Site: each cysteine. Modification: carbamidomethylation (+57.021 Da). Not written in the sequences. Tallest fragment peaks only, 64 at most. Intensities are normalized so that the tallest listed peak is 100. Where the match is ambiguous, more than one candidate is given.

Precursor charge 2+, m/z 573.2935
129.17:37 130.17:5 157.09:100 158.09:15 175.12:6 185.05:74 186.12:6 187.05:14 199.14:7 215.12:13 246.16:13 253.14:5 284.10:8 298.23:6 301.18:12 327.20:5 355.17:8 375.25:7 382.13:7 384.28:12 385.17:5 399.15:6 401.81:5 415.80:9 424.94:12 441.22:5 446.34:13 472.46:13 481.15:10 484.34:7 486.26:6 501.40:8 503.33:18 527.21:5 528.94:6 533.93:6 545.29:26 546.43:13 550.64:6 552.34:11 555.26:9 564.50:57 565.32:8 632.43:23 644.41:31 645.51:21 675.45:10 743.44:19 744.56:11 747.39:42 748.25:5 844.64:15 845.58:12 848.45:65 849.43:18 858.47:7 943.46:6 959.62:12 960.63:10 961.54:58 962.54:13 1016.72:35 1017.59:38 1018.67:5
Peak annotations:
157.09 → a2 or y1-H2O
175.12 → y1
185.05 → b2
246.16 → y2
298.23 → b3
375.25 → y3
415.80 → y7-H2O^2+
424.94 → y7^2+
472.46 → y8-H2O^2+
486.26 → y4-NH3
503.33 → y4
564.50 → precursor-H2O^2+
632.43 → y5
743.44 → a7
747.39 → y6
748.25 → y6 M+1
848.45 → y7
849.43 → y7 M+1
961.54 → y8
962.54 → y8 M+1
Putative IDs:
#1 AILTDEQEAR | confident, 99%
Modifications: none | Chemical formula: C47H80N14O19 | Intensity explained: 52% | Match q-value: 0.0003 | Observed mass: 1144.572 Da

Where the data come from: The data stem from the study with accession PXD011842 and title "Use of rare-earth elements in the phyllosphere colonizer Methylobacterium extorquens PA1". Organism(s): Methylorubrum extorquens PA1. The sample: strain: PA1; material: bacterial cells. Proteolysis: trypsin. Instrument: Orbitrap Fusion (fragmentation by HCD). Expect fragment mass errors of up to 0.5 m/z.